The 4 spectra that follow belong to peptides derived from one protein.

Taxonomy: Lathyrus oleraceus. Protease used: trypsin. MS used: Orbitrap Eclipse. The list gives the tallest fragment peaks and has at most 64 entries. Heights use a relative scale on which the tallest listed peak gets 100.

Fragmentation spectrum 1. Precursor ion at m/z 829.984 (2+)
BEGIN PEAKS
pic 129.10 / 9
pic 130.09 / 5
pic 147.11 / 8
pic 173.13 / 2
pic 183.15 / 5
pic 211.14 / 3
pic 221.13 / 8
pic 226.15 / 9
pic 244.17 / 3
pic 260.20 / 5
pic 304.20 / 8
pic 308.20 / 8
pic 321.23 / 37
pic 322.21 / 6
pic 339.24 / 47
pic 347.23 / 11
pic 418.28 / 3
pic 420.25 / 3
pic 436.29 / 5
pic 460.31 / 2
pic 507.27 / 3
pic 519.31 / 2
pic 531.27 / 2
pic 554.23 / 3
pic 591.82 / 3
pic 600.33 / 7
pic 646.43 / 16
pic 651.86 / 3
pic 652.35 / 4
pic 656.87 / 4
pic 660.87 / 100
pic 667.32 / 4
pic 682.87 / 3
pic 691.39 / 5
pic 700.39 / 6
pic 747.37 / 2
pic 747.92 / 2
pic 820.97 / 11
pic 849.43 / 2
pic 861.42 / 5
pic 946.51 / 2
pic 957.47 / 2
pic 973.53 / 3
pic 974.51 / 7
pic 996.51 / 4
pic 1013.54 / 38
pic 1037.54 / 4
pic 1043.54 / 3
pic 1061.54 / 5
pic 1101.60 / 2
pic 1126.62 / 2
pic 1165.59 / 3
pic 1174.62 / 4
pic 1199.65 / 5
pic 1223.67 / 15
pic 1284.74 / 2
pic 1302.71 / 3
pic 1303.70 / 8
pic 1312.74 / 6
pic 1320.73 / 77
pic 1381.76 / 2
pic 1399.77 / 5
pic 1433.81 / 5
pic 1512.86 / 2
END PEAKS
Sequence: KPIPPIPNNNNISIK, firm
Assignments:
BEGIN PEAKS
pic 129.10 / 9 [y1-H2O]
pic 130.09 / 5 [y1-NH3]
pic 147.11 / 8 [y1]
pic 173.13 / 2 [?]
pic 183.15 / 5 [internal-PI-CO]
pic 211.14 / 3 [internal-PI]
pic 221.13 / 8 [?]
pic 226.15 / 9 [b2]
pic 244.17 / 3 [?]
pic 260.20 / 5 [y2]
pic 304.20 / 8 [?]
pic 308.20 / 8 [internal-PIP]
pic 321.23 / 37 [b3-H2O]
pic 322.21 / 6 [b3-NH3]
pic 339.24 / 47 [b3]
pic 347.23 / 11 [y3]
pic 418.28 / 3 [b4-H2O]
pic 420.25 / 3 [?]
pic 436.29 / 5 [b4]
pic 460.31 / 2 [y4]
pic 507.27 / 3 [y9^2+]
pic 519.31 / 2 [?]
pic 531.27 / 2 [?]
pic 554.23 / 3 [internal-PNNNN]
pic 591.82 / 3 [b11-NH3^2+]
pic 600.33 / 7 [b11^2+]
pic 646.43 / 16 [b6]
pic 651.86 / 3 [y12-H2O^2+]
pic 652.35 / 4 [y12-NH3^2+]
pic 656.87 / 4 [b12^2+]
pic 660.87 / 100 [y12^2+]
pic 667.32 / 4 [internal-PNNNNI]
pic 682.87 / 3 [?]
pic 691.39 / 5 [b13-H2O^2+]
pic 700.39 / 6 [b13^2+]
pic 747.37 / 2 [?]
pic 747.92 / 2 [b14-H2O^2+]
pic 820.97 / 11 [prec-H2O^2+]
pic 849.43 / 2 [?]
pic 861.42 / 5 [?]
pic 946.51 / 2 [?]
pic 957.47 / 2 [?]
pic 973.53 / 3 [?]
pic 974.51 / 7 [?]
pic 996.51 / 4 [y9-NH3]
pic 1013.54 / 38 [y9]
pic 1037.54 / 4 [?]
pic 1043.54 / 3 [?]
pic 1061.54 / 5 [?]
pic 1101.60 / 2 [?]
pic 1126.62 / 2 [y10]
pic 1165.59 / 3 [?]
pic 1174.62 / 4 [?]
pic 1199.65 / 5 [b11]
pic 1223.67 / 15 [y11]
pic 1284.74 / 2 [a12]
pic 1302.71 / 3 [y12-H2O]
pic 1303.70 / 8 [y12-NH3]
pic 1312.74 / 6 [b12]
pic 1320.73 / 77 [y12]
pic 1381.76 / 2 [b13-H2O]
pic 1399.77 / 5 [b13]
pic 1433.81 / 5 [y13]
pic 1512.86 / 2 [b14]
END PEAKS

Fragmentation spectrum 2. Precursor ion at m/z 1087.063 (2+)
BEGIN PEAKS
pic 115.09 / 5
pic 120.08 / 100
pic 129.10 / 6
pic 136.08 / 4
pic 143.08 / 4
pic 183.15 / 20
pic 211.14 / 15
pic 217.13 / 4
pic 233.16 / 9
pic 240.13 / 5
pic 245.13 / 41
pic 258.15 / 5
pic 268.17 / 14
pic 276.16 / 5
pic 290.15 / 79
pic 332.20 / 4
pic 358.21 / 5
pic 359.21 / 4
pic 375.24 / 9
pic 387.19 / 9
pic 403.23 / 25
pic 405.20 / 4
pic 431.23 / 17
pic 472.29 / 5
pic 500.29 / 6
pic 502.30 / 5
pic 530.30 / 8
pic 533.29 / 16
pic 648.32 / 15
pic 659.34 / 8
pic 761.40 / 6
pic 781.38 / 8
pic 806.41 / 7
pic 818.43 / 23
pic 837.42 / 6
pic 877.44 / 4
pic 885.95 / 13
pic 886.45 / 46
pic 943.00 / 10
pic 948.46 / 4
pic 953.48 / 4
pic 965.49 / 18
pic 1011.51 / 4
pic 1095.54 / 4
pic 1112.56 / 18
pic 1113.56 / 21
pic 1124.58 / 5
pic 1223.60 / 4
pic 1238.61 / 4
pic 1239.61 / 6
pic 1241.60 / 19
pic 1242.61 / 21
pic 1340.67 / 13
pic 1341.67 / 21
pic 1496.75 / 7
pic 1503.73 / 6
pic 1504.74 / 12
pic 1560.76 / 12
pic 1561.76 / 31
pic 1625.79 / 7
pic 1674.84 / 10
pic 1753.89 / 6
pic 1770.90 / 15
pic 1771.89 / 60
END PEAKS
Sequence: AAFLPLGYVEFFGIDKEEK, firm
Assignments:
BEGIN PEAKS
pic 115.09 / 5 [a2]
pic 120.08 / 100 [immonium F]
pic 129.10 / 6 [y1-H2O]
pic 136.08 / 4 [immonium Y]
pic 143.08 / 4 [b2]
pic 183.15 / 20 [internal-LP-CO]
pic 211.14 / 15 [internal-LP]
pic 217.13 / 4 [?]
pic 233.16 / 9 [?]
pic 240.13 / 5 [?]
pic 245.13 / 41 [?]
pic 258.15 / 5 [y2-H2O]
pic 268.17 / 14 [internal-PLG]
pic 276.16 / 5 [y2]
pic 290.15 / 79 [b3]
pic 332.20 / 4 [internal-AFL]
pic 358.21 / 5 [internal-FLP]
pic 359.21 / 4 [?]
pic 375.24 / 9 [a4]
pic 387.19 / 9 [?]
pic 403.23 / 25 [b4]
pic 405.20 / 4 [y3]
pic 431.23 / 17 [internal-PLGY]
pic 472.29 / 5 [a5]
pic 500.29 / 6 [b5]
pic 502.30 / 5 [?]
pic 530.30 / 8 [internal-PLGYV]
pic 533.29 / 16 [y4]
pic 648.32 / 15 [y5]
pic 659.34 / 8 [internal-PLGYVE]
pic 761.40 / 6 [y6]
pic 781.38 / 8 [?]
pic 806.41 / 7 [?]
pic 818.43 / 23 [y7]
pic 837.42 / 6 [y14^2+]
pic 877.44 / 4 [y15-NH3^2+]
pic 885.95 / 13 [y15^2+]
pic 886.45 / 46 [?]
pic 943.00 / 10 [?]
pic 948.46 / 4 [y8-NH3]
pic 953.48 / 4 [?]
pic 965.49 / 18 [y8]
pic 1011.51 / 4 [?]
pic 1095.54 / 4 [y9-NH3]
pic 1112.56 / 18 [y9]
pic 1113.56 / 21 [y9 isotope]
pic 1124.58 / 5 [?]
pic 1223.60 / 4 [y10-H2O]
pic 1238.61 / 4 [?]
pic 1239.61 / 6 [?]
pic 1241.60 / 19 [y10]
pic 1242.61 / 21 [y10 isotope]
pic 1340.67 / 13 [y11]
pic 1341.67 / 21 [y11 isotope]
pic 1496.75 / 7 [?]
pic 1503.73 / 6 [y12]
pic 1504.74 / 12 [?]
pic 1560.76 / 12 [y13]
pic 1561.76 / 31 [?]
pic 1625.79 / 7 [?]
pic 1674.84 / 10 [?]
pic 1753.89 / 6 [?]
pic 1770.90 / 15 [y15]
pic 1771.89 / 60 [?]
END PEAKS

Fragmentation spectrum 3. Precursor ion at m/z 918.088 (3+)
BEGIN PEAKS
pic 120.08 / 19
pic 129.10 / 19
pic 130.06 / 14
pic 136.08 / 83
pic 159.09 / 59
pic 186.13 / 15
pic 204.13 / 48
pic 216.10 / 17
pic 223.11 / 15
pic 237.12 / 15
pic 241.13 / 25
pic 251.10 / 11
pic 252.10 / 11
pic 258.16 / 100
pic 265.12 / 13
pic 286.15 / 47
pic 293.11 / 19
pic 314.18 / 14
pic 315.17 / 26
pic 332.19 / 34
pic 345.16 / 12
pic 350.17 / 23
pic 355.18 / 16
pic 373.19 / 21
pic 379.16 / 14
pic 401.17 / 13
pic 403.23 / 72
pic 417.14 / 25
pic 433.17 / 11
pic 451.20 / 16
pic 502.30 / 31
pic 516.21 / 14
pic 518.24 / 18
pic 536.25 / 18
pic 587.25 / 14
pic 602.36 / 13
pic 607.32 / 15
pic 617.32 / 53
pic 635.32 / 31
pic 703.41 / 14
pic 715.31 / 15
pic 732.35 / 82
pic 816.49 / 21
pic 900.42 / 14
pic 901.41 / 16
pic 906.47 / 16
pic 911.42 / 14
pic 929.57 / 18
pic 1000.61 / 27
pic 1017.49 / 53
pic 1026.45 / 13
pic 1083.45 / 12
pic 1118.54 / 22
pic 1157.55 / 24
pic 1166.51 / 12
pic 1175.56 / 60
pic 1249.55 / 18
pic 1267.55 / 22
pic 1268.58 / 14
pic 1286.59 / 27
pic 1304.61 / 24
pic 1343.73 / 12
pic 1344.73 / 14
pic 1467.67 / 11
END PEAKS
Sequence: WVSYVFEDGTTYEGTVWDDVAQGK, firm
Assignments:
BEGIN PEAKS
pic 120.08 / 19 [immonium F]
pic 129.10 / 19 [y1-H2O]
pic 130.06 / 14 [?]
pic 136.08 / 83 [immonium Y]
pic 159.09 / 59 [immonium W]
pic 186.13 / 15 [y2-H2O]
pic 204.13 / 48 [y2]
pic 216.10 / 17 [?]
pic 223.11 / 15 [internal-SY-CO]
pic 237.12 / 15 [internal-TY-CO]
pic 241.13 / 25 [?]
pic 251.10 / 11 [internal-SY]
pic 252.10 / 11 [?]
pic 258.16 / 100 [a2]
pic 265.12 / 13 [internal-TY]
pic 286.15 / 47 [b2]
pic 293.11 / 19 [internal-YE]
pic 314.18 / 14 [y3-H2O]
pic 315.17 / 26 [y3-NH3]
pic 332.19 / 34 [y3]
pic 345.16 / 12 [?]
pic 350.17 / 23 [internal-VSY]
pic 355.18 / 16 [b3-H2O]
pic 373.19 / 21 [b3]
pic 379.16 / 14 [?]
pic 401.17 / 13 [internal-DDVA]
pic 403.23 / 72 [y4]
pic 417.14 / 25 [internal-WDD]
pic 433.17 / 11 [?]
pic 451.20 / 16 [y8-NH3^2+]
pic 502.30 / 31 [y5]
pic 516.21 / 14 [internal-VWDD]
pic 518.24 / 18 [b4-H2O]
pic 536.25 / 18 [b4]
pic 587.25 / 14 [?]
pic 602.36 / 13 [?]
pic 607.32 / 15 [a5]
pic 617.32 / 53 [y6]
pic 635.32 / 31 [b5]
pic 703.41 / 14 [?]
pic 715.31 / 15 [y7-NH3]
pic 732.35 / 82 [y7]
pic 816.49 / 21 [?]
pic 900.42 / 14 [y8-H2O]
pic 901.41 / 16 [y8-NH3]
pic 906.47 / 16 [?]
pic 911.42 / 14 [b7]
pic 929.57 / 18 [?]
pic 1000.61 / 27 [?]
pic 1017.49 / 53 [y9]
pic 1026.45 / 13 [b8]
pic 1083.45 / 12 [?]
pic 1118.54 / 22 [y10]
pic 1157.55 / 24 [y11-H2O]
pic 1166.51 / 12 [b10-H2O]
pic 1175.56 / 60 [y11]
pic 1249.55 / 18 [?]
pic 1267.55 / 22 [b11-H2O]
pic 1268.58 / 14 [?]
pic 1286.59 / 27 [y12-H2O]
pic 1304.61 / 24 [y12]
pic 1343.73 / 12 [?]
pic 1344.73 / 14 [?]
pic 1467.67 / 11 [y13]
END PEAKS
Looks chimeric with: SQYLDDIAILTGGTVIR, charge 2, m/z 918.00; its peaks: b2 216.10, b3 379.16, y6 602.36, y7 703.41, y8 816.49, y9 929.57, y10 1000.61

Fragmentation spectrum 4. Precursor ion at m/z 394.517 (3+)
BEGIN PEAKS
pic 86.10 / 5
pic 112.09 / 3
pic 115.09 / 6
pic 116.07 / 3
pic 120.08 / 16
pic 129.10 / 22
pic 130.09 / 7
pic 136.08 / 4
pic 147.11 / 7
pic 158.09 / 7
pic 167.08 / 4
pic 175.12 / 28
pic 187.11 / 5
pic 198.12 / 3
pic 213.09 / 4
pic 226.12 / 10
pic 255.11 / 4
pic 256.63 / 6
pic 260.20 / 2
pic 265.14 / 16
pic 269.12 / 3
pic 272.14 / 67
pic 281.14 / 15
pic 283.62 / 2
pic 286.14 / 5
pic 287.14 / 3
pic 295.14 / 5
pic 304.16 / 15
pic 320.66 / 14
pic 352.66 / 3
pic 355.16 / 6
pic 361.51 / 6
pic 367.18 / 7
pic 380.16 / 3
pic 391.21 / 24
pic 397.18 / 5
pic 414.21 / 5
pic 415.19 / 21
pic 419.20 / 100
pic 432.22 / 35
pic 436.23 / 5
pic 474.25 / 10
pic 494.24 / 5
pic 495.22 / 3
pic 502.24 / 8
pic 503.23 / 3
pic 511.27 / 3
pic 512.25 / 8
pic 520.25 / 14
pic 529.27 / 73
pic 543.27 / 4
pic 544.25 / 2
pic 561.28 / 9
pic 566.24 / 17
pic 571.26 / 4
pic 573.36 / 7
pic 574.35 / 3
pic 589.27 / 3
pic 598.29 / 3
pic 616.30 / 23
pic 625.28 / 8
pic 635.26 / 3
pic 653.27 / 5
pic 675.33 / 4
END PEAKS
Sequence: RDFM[Oxidation]SPQER, firm
Assignments:
BEGIN PEAKS
pic 86.10 / 5 [?]
pic 112.09 / 3 [immonium R-NH3]
pic 115.09 / 6 [?]
pic 116.07 / 3 [?]
pic 120.08 / 16 [immonium F]
pic 129.10 / 22 [?]
pic 130.09 / 7 [?]
pic 136.08 / 4 [?]
pic 147.11 / 7 [?]
pic 158.09 / 7 [y1-NH3]
pic 167.08 / 4 [?]
pic 175.12 / 28 [y1]
pic 187.11 / 5 [?]
pic 198.12 / 3 [internal-PQ-CO]
pic 213.09 / 4 [?]
pic 226.12 / 10 [internal-PQ]
pic 255.11 / 4 [b2-NH3]
pic 256.63 / 6 [y4-NH3^2+]
pic 260.20 / 2 [?]
pic 265.14 / 16 [y4^2+]
pic 269.12 / 3 [?]
pic 272.14 / 67 [b2]
pic 281.14 / 15 [?]
pic 283.62 / 2 [b4^2+]
pic 286.14 / 5 [?]
pic 287.14 / 3 [y2-NH3]
pic 295.14 / 5 [?]
pic 304.16 / 15 [y2]
pic 320.66 / 14 [?]
pic 352.66 / 3 [?]
pic 355.16 / 6 [internal-PQE]
pic 361.51 / 6 [?]
pic 367.18 / 7 [?]
pic 380.16 / 3 [?]
pic 391.21 / 24 [a3]
pic 397.18 / 5 [?]
pic 414.21 / 5 [y3-H2O]
pic 415.19 / 21 [y3-NH3]
pic 419.20 / 100 [b3]
pic 432.22 / 35 [y3]
pic 436.23 / 5 [?]
pic 474.25 / 10 [?]
pic 494.24 / 5 [?]
pic 495.22 / 3 [?]
pic 502.24 / 8 [b4-CH4SO]
pic 503.23 / 3 [?]
pic 511.27 / 3 [y4-H2O]
pic 512.25 / 8 [y4-NH3]
pic 520.25 / 14 [?]
pic 529.27 / 73 [y4]
pic 543.27 / 4 [?]
pic 544.25 / 2 [?]
pic 561.28 / 9 [?]
pic 566.24 / 17 [b4]
pic 571.26 / 4 [?]
pic 573.36 / 7 [?]
pic 574.35 / 3 [?]
pic 589.27 / 3 [b5-CH4SO]
pic 598.29 / 3 [y5-H2O]
pic 616.30 / 23 [y5]
pic 625.28 / 8 [a5]
pic 635.26 / 3 [b5-H2O]
pic 653.27 / 5 [b5]
pic 675.33 / 4 [?]
END PEAKS

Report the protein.
Protein TIC 100 (KIW84_057159, A0A9D4X3G5, Pisum sativum).

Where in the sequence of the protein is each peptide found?
KPIPPIPNNNNISIK (161-175), WVSYVFEDGTTYEGTVWDDVAQGK (193-216), RDFMSPQER (271-279), AAFLPLGYVEFFGIDKEEK (537-555).

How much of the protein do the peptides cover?
The coverage comes to 67 of 829 residues, or 8%.